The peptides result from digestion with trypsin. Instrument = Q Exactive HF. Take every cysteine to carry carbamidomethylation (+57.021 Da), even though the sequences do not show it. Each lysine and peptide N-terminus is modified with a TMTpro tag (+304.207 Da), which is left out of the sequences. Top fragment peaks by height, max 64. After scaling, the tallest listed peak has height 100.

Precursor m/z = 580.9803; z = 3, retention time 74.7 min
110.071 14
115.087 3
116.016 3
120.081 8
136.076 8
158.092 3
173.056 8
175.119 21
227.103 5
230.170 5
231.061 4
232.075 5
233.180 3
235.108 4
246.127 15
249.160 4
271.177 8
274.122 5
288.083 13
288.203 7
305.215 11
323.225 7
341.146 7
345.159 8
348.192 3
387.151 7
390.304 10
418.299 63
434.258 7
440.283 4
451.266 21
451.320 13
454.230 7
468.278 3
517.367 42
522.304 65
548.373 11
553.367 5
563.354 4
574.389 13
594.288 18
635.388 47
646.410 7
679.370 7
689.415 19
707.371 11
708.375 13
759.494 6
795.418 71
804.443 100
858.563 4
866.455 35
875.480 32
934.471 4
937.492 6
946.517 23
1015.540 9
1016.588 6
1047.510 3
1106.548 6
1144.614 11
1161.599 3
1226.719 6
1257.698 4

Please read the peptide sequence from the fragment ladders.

Taking the precursor at m/z 580.9803 with its charge of 3+, we get a neutral mass of 1739.919 Da.

Here is the y series, read from the C-terminus and starting from water plus a proton (19.018):
y1 175.119: +156.101 = R
y2 288.203: +113.084 = L/I
y3 451.266: +163.063 = Y
y4 522.304: +71.038 = A
y5 635.388: +113.084 = L/I
y6 795.418: +160.030 = C(+57.02)
y7 866.455: +71.037 = A
y8 937.492: +71.037 = A
The gap from the last y ion to the whole peptide (MH+) is 803.43, which corresponds to an unresolved gap

b series, N-terminal end first, starting from the mass of a proton (1.007):
b1 418.299: +417.292 = L/I with the terminal +304.21
b2 517.367: +99.068 = V
b3 574.389: +57.022 = G
b4 689.415: +115.026 = D
b5 804.443: +115.028 = D
b6 875.480: +71.037 = A
b7 946.517: +71.037 = A
b8 1106.548: +160.031 = C(+57.02)

The peptide assignment is LVGDDAACIAYIR, for which the calculated mass is 1739.920 Da. Telling L from I takes more than these masses.

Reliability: 99%
Interpreted peaks:
136.076 imm(Y)
158.092 y(1)-NH3+
173.056 internal GD
175.119 y(1)+
231.061 internal DD
232.075 internal AC
235.108 internal AY
246.127 internal CI-CO
271.177 y(2)-NH3+
274.122 internal CI
288.083 internal GDD
288.203 y(2)+
305.215 whole tag
345.159 internal ACI
348.192 internal IAY
387.151 internal VGDD
390.304 a(1)+
418.299 b(1)+
451.266 y(3)+
517.367 b(2)+
522.304 y(4)+
574.389 b(3)+
635.388 y(5)+
689.415 b(4)+
795.418 y(6)+
804.443 b(5)+
866.455 y(7)+
875.480 b(6)+
937.492 y(8)+
946.517 b(7)+
1106.548 b(8)+